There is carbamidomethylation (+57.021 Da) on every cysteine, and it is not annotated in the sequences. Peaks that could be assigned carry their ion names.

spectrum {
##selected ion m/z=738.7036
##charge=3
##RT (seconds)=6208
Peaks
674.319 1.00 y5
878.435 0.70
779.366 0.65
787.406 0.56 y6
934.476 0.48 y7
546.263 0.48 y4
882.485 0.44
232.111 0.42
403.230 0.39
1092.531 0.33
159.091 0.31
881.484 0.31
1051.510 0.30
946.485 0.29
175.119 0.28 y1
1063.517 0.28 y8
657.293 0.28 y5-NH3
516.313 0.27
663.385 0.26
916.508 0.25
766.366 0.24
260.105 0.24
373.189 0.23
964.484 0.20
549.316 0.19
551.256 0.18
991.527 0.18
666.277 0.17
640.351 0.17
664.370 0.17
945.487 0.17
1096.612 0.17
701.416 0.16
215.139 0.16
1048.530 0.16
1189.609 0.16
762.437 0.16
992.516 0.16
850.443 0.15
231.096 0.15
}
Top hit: IKDYLLM(+15.99)EEEFIQNQER
Estimated confidence: 90%
Elemental formula: C97H152N24O33S | Error: +9.7 ppm | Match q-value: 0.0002 | Observed mass: 2213.089 Da | Order taken from the database: I1-E9, N14-E16

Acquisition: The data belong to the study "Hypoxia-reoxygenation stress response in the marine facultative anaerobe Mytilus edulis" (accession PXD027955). The sample material stems from Mytilus edulis. The peptides come from proteins digested with trypsin. Mass spectrometer: Q Exactive.